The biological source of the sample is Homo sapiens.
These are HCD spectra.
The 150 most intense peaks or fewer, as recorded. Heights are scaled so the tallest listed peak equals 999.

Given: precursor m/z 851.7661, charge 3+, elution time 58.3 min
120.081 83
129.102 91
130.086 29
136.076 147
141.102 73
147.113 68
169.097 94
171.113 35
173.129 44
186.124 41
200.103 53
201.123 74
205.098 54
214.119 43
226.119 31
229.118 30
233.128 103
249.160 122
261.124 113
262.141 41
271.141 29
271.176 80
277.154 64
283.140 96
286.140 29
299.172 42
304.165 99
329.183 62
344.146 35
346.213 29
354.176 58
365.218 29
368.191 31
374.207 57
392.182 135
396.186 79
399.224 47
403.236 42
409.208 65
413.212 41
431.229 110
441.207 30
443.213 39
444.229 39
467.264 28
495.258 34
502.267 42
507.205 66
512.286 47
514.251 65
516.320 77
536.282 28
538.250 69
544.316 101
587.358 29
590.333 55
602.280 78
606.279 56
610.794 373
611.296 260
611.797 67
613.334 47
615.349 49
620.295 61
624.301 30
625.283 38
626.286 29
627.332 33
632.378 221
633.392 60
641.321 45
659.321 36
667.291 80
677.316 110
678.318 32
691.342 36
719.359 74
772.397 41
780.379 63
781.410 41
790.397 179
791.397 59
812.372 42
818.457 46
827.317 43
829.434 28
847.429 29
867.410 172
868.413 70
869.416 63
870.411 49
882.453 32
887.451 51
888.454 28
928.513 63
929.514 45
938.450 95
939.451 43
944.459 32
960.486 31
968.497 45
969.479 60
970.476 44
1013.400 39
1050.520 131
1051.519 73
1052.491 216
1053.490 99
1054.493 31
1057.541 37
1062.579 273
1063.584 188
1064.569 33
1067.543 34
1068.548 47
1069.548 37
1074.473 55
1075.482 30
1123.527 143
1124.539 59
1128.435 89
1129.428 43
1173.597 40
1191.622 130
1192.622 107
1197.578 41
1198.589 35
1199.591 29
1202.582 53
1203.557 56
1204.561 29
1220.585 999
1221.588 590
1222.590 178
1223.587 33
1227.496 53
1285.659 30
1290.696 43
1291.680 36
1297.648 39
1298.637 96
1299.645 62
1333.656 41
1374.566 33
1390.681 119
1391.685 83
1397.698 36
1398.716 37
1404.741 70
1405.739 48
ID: IYDLDVAPYIGLPANASLEEFDK, 0.99
Formula: C118H177N25O38
Intensity explained: 61%
Bonds covered: 20 of 22
From protein: CCA tRNA nucleotidyltransferase 1, mitochondrial (TRNT1, Q96Q11)
Location: 258-280
Interpreted peaks:
* 120.081 = immonium F
* 129.102 = y1-H2O
* 130.086 = y1-NH3
* 136.076 = immonium Y
* 141.102 = internal-AP-CO
* 147.113 = y1
* 169.097 = internal-AP
* 171.113 = internal-VA
* 173.129 = internal-SL-CO
* 201.123 = internal-SL
* 229.118 = internal-DL
* 233.128 = internal-PY-CO
* 249.160 = a2
* 261.124 = internal-PY
* 262.141 = y2
* 277.154 = b2
* 283.140 = internal-PAN
* 286.140 = internal-DVA
* 344.146 = internal-DLD
* 354.176 = internal-PANA
* 374.207 = internal-PYI
* 392.182 = b3
* 399.224 = internal-LDVA
* 409.208 = y3
* 431.229 = internal-VAPY
* 441.207 = internal-PANAS
* 443.213 = internal-DLDV
* 507.205 = internal-YDLD
* 538.250 = y4
* 544.316 = internal-PYIGL
* 602.280 = b5-H2O
* 610.794 = y11²⁺
* 611.296 = y11²⁺+i
* 611.797 = y11²⁺+2i
* 620.295 = b5
* 667.291 = y5
* 719.359 = b6
* 772.397 = b7-H2O
* 780.379 = y6
* 790.397 = b7
* 791.397 = b7+i
* 867.410 = y7
* 868.413 = y7+i
* 869.416 = y7+2i
* 882.453 = y16²⁺
* 887.451 = b8
* 888.454 = b8+i
* 938.450 = y8
* 939.451 = y8+i
* 1050.520 = b9
* 1051.519 = b9+i
* 1052.491 = y9
* 1053.490 = y9+i
* 1054.493 = y9+2i
* 1123.527 = y10
* 1124.539 = y10+i
* 1202.582 = y11-H2O
* 1203.557 = y11-NH3
* 1204.561 = y11-NH3+i
* 1220.585 = y11
* 1221.588 = y11+i
* 1222.590 = y11+2i
* 1223.587 = y11+3i
* 1333.656 = y12
* 1390.681 = y13
* 1391.685 = y13+i